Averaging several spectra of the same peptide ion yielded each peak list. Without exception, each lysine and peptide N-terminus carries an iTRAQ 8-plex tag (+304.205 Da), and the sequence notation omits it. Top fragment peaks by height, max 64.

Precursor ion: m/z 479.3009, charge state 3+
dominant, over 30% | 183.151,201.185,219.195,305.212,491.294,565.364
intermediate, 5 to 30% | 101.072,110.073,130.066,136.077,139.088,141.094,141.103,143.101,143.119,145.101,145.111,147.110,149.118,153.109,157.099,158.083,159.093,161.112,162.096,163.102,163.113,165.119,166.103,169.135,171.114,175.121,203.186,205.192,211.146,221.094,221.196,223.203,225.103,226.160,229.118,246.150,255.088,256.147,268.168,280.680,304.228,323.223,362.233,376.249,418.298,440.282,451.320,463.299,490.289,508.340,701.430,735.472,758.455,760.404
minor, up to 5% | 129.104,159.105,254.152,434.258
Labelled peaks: y(1) +K = 451.320; y(1)++ = 226.160; y(2) +G = 508.340; y(3) +G = 565.364; y(5) +GL = 735.472; b(1) +W = 491.294; b(3) +PI = 701.430; b(4) +G = 758.455; a(1) = 463.299; int. PIG = 268.168; W immonium = 159.093; intact tag = 305.212
Best match: WPIGLGGK (very strong, 99%)
Molecular formula: C54[13C]14H110N16[15N]2O15; Calculated monoisotopic mass: 1434.8808 Da; Backbone bonds with an ion: 6 of 7; Organism: Escherichia coli; Residues the ladder does not order: P2-I3

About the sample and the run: Sample origin: Escherichia coli. Tandem mass spectra were obtained by HCD.